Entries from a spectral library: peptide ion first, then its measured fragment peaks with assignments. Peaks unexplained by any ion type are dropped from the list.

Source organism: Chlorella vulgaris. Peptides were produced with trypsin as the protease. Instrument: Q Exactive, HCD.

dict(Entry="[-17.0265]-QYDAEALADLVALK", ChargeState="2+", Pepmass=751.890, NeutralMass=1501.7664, peakList={101.071: (16, "immonium Q"), 102.055: (14, "immonium E"), 129.102: (28, "y(1)-H2O"), 130.086: (18, "y(1)-NH3"), 136.075: (33, "immonium Y"), 147.113: (36, "y(1)"), 159.076: (19, "int(DA-CO)"), 173.093: (7, "int(AE-CO)"), 187.071: (15, "int(DA)"), 201.087: (46, "int(AE)"), 247.107: (32, "a(2)"), 260.197: (16, "y(2)"), 275.103: (28, "b(2)"), 300.156: (8, "int(LAD)"), 316.113: (15, "int(DAE)"), 331.233: (40, "y(3)"), 371.193: (5, "int(ALAD)"), 390.129: (100, "b(3)"), 399.224: (15, "int(ADLV)"), 430.297: (6, "y(4)"), 433.173: (23, "a(4)"), 461.166: (48, "b(4)"), 543.383: (8, "y(5)"), 590.207: (28, "b(5)"), 658.408: (14, "y(6)"), 661.248: (22, "b(6)"), 729.452: (31, "y(7)"), 774.328: (5, "b(7)"), 842.533: (31, "y(8)"), 913.578: (41, "y(9)"), 1042.600: (17, "y(10)")})
How sure: near certain, 99%

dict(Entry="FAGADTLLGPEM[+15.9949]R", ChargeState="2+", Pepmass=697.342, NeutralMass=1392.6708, peakList={120.081: (100, "immonium F"), 175.119: (13, "y(1)"), 191.118: (43, "a(2)"), 219.113: (35, "b(2)"), 258.157: (9, "y(2)-CH4SO"), 276.134: (33, "b(3)"), 315.130: (11, "int(AGAD)"), 484.249: (12, "y(4)-CH4SO"), 541.272: (50, "y(5)-CH4SO"), 548.249: (12, "y(4)"), 605.271: (64, "y(5)"), 654.357: (39, "y(6)-CH4SO"), 718.353: (40, "y(6)"), 767.441: (14, "y(7)-CH4SO"), 831.437: (17, "y(7)"), 868.488: (14, "y(8)-CH4SO"), 932.485: (14, "y(8)"), 983.515: (17, "y(9)-CH4SO"), 1047.513: (11, "y(9)"), 1111.575: (21, "y(11)-CH4SO"), 1175.569: (12, "y(11)")})
How sure: near certain, 99%

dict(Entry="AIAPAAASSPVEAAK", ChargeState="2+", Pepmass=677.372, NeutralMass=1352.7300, peakList={102.055: (14, "immonium E"), 115.087: (19, "int(AA-CO)"), 129.102: (66, "y(1)-H2O"), 130.086: (26, "y(1)-NH3"), 141.102: (99, "int(AP-CO)"), 143.082: (8, "int(AA)"), 147.113: (34, "y(1)"), 157.133: (76, "a(2)"), 169.097: (100, "int(AP)"), 169.133: (15, "int(PV-CO)"), 185.092: (6, "int(SP)"), 185.128: (82, "b(2)"), 197.128: (12, "int(PV)"), 200.139: (7, "y(2)-H2O"), 201.123: (6, "y(2)-NH3"), 214.118: (6, "int(AAA)"), 218.150: (14, "y(2)"), 240.134: (84, "int(APA)"), 256.165: (18, "b(3)"), 289.186: (14, "y(3)"), 311.171: (47, "int(APAA)"), 326.171: (12, "int(PVE)"), 397.208: (7, "int(PVEA)"), 418.228: (17, "y(4)"), 468.243: (7, "int(PVEAA)"), 540.788: (5, "y(12)-H2O++"), 549.793: (73, "y(12)++"), 614.350: (45, "y(6)"), 701.384: (30, "y(7)"), 788.413: (57, "y(8)"), 859.453: (59, "y(9)"), 930.486: (84, "y(10)"), 1001.528: (54, "y(11)"), 1098.581: (48, "y(12)")})
How sure: near certain, 99%